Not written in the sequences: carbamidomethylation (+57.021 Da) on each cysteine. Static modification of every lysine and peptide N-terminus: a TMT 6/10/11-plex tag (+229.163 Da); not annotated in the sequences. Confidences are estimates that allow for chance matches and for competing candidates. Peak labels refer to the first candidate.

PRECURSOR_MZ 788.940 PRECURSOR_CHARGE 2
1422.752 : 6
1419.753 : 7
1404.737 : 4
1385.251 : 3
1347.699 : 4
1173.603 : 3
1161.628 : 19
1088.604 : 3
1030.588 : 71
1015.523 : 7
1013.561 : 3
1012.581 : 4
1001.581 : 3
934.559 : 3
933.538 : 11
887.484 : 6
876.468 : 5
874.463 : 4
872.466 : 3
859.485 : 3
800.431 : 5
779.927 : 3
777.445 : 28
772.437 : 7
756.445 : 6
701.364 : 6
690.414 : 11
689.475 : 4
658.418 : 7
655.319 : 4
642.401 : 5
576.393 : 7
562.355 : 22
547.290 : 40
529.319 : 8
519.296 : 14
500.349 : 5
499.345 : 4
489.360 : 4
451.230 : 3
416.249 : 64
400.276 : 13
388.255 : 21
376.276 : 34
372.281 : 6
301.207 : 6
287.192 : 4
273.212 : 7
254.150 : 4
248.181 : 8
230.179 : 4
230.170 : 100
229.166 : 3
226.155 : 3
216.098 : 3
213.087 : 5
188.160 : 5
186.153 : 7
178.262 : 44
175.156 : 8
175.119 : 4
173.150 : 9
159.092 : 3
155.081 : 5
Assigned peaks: y1+ +K at 376.276; y2+ +W at 562.355; y3+ +Q at 690.414; y4+ +S at 777.445; y6+ +GV at 933.538; y7+ +P at 1030.588; y8+ +M at 1161.628; b1+ +W at 416.249; b2+ +M at 547.290; b4+ +PG at 701.364; b5+ +V at 800.431; b7+ +SQ at 1015.523; y5-NH3+ at 859.485; y7-H2O+ at 1012.581; y7-NH3+ at 1013.561; a1+ at 388.255; a2+ at 519.296; a5+ at 772.437; prec-H2O++ at 779.927; PG internal at 155.081; SQ internal at 216.098; PGV internal at 254.150; PGVSQW internal at 655.319; immonium W at 159.092; tag ion at 230.170
Sequence: WMPGVSQWK (0.99)
Mods: only the fixed ones
Molecular formula: C69[13C]8H115N15[15N]2O16S
Calculated mass: 1575.8637 Da
Share of listed intensity explained: 67%
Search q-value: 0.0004
Neutral mass: 1575.865 Da
Order not fixed by the main ion series: none
Likely also present: AVELNMISLK [z=2] - b2+ at 400.276; y2+ at 489.360; b3+ at 529.319; y3+ at 576.393; b4+ at 642.401; y4+ at 689.475; b5+ at 756.445; b6+ at 887.484; y6+ at 934.559

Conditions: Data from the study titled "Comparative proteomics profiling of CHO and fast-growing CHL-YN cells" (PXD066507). Organism: Cricetulus griseus. RIPA lysis, DTT/iodoacetamide, SP3 cleanup, on-bead trypsin digestion, TMT10plex labelling, pooling, basic reversed-phase fractionation into 24 fractions; nanoLC C18 90 min gradient, Orbitrap Fusion Lumos, data-dependent top-15 HCD MS2. Experimental condition: tmt channels: CHO-K1-IgG cells, CHL-YN-IgG cells, lung tissue (triplicates); fraction: 23. Digested with trypsin. Instrument = Orbitrap Fusion Lumos; fragmentation = HCD.